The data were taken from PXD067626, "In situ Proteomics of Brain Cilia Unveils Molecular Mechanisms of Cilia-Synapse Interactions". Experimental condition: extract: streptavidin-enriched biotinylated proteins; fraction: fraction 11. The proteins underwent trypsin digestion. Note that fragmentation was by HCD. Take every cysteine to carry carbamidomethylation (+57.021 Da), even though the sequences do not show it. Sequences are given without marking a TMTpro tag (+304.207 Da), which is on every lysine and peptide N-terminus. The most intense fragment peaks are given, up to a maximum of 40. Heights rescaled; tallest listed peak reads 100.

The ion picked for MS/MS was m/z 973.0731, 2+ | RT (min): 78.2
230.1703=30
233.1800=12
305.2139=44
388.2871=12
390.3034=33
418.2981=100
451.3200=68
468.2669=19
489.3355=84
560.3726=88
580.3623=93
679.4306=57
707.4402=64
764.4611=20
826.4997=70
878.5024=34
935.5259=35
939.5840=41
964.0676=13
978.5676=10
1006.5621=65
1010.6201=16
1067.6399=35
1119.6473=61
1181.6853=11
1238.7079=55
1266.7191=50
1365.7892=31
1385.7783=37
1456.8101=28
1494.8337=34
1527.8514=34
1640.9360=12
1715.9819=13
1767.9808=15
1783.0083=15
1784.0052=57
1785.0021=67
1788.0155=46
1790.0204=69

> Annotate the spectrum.
451.3200 is y1 +K, 580.3623 is y2 +E, 679.4306 is y3 +V, 826.4997 is y4 +F, 939.5840 is y5 +L, 1010.6201 is y6 +A, 1067.6399 is y7 +G, 1181.6853 is y8 +N, 1238.7079 is y9 +G, 1385.7783 is y10 +F, 1456.8101 is y11 +A, 1527.8514 is y12 +A, 418.2981 is b1 +L, 489.3355 is b2 +A, 560.3726 is b3 +A, 707.4402 is b4 +F, 764.4611 is b5 +G, 878.5024 is b6 +N, 935.5259 is b7 +G, 1006.5621 is b8 +A, 1119.6473 is b9 +L, 1266.7191 is b10 +F, 1365.7892 is b11 +V, 1494.8337 is b12 +E, 390.3034 is a1, 978.5676 is a8, 964.0676 is precursor-H2O++, 305.2139 is whole tag

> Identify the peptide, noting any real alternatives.
LAAFGNGALFVEK
Assignment confidence: 0.99

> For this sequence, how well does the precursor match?
Calculation gives m/z 973.0738, hence an error of -0.7 ppm.

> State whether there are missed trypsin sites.
None were missed.